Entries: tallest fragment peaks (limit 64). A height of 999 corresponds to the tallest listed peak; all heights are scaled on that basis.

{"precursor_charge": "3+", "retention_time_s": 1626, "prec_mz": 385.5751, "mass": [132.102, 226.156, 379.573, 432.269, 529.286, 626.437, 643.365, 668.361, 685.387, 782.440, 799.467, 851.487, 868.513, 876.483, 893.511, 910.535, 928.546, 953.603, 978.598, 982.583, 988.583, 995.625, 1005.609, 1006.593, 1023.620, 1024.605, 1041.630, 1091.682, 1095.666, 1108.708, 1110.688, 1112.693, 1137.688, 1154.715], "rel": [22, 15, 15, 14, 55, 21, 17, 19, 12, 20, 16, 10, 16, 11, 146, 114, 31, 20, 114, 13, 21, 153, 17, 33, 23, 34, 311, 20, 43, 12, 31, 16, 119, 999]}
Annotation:
y1 +L 132.102
y5 626.437
b4 529.286
b5 +R 685.387
b6 +P 782.440
b7 +K 910.535
b8 +I 1023.620
b5-NH3 668.361
b7-NH3 893.511
b8-H2O 1005.609
b8-NH3 1006.593
a8 995.625
prec-H2O+++ 379.573
prec 1154.715
Top candidate: RRTDRPKIL (0.99)
PTMs: none | Formula: C49H91N19O13 | Calculated mass: 1153.7044 Da | Error: -0.8 ppm | Intensity explained: 65% | Cleavages seen: 5 of 8 | From protein: Transcription factor Gibbin (AHDC1, Q5TGY3) | Residues: 385-393 | Species: Homo sapiens | Observed mass: 1153.703 Da | Stretches of unproven order: R1-D4

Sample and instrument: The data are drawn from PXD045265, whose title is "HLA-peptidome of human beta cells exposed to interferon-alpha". Organism of origin: Homo sapiens. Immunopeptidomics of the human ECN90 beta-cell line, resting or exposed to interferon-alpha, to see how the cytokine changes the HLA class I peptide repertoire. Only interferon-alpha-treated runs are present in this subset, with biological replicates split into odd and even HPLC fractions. Sample details: strain: ECN90 beta-cell line; material: pancreatic beta cells; treatment: interferon-alpha; fraction: odd HPLC fractions pool. Peptides analyzed as is, no protease digest. Measurements were performed with Q Exactive HF as the instrument.